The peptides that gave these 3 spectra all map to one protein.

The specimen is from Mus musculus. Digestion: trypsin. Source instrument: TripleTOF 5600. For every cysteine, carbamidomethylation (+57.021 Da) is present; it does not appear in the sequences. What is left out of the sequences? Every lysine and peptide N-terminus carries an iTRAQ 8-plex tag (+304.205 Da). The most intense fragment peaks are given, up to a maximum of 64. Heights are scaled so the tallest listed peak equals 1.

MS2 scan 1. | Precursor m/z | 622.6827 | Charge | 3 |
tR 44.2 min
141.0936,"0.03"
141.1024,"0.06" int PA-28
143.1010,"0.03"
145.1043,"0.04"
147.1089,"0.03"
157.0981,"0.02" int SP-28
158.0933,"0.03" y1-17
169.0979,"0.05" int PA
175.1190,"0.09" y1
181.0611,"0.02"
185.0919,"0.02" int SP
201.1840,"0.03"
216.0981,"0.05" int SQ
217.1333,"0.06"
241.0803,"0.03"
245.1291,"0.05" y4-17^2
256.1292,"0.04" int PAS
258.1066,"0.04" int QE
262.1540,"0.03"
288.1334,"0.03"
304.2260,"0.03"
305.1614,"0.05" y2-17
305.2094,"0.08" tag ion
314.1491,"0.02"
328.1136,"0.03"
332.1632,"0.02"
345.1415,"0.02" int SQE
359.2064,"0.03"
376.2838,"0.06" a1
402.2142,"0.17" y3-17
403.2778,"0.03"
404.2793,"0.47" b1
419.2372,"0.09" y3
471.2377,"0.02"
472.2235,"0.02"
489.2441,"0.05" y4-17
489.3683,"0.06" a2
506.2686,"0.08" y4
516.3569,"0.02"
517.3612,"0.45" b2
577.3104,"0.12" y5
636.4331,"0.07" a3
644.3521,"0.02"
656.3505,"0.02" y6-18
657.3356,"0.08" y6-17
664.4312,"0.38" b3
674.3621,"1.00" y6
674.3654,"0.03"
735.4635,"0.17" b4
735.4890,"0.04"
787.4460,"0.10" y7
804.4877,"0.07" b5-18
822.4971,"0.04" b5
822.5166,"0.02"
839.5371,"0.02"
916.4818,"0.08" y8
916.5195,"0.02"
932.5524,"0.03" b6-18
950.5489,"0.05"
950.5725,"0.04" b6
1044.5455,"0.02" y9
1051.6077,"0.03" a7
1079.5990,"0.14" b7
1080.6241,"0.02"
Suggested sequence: VLFASQEIPASPFR, probability 0.99

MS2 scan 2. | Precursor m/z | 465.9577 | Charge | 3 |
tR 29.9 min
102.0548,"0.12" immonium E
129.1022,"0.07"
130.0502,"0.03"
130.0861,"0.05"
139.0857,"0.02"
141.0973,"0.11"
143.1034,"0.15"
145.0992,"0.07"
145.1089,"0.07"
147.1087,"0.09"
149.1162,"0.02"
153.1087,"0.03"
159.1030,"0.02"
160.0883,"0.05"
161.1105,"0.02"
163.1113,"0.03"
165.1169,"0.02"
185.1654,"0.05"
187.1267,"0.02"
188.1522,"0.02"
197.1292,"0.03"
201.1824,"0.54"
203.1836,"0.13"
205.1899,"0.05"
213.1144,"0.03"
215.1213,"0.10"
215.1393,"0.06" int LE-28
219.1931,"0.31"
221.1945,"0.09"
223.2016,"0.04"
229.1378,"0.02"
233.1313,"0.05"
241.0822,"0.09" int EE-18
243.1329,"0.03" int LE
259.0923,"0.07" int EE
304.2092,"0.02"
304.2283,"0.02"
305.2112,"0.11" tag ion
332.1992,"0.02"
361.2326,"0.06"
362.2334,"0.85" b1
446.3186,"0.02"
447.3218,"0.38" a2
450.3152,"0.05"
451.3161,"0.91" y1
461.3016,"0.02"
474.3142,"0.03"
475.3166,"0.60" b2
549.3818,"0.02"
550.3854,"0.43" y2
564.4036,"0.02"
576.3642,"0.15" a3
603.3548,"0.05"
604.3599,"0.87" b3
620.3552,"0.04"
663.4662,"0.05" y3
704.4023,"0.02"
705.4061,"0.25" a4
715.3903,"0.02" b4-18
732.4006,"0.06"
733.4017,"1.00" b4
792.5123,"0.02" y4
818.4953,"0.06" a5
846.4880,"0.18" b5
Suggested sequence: GLEELVK, probability 0.99

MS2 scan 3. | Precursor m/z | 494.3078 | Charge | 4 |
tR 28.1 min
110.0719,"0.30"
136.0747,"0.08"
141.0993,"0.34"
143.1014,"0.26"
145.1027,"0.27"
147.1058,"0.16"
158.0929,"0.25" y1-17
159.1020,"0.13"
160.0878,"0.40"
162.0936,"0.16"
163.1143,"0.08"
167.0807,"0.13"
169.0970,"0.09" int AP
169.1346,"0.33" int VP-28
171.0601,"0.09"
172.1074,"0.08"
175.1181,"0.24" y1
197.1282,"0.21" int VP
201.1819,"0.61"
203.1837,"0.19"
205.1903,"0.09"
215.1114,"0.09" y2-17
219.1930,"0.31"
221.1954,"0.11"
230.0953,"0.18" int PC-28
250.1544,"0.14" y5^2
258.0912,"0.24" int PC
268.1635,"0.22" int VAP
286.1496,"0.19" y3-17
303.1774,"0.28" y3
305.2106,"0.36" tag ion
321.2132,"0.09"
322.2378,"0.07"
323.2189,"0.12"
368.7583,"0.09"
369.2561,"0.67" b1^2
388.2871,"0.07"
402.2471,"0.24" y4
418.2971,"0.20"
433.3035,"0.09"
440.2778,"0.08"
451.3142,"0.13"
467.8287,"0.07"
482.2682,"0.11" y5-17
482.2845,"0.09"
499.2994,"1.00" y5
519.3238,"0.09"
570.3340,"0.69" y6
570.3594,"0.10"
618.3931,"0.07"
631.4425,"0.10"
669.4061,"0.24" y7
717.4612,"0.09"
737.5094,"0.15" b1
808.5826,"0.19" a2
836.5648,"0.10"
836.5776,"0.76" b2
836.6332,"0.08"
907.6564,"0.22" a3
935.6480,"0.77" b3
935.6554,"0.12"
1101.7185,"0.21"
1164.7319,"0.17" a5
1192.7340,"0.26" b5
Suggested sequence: KVVPCLVAPVAGR, probability 0.99

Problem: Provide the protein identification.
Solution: Filamin-B (Flnb, Q80X90).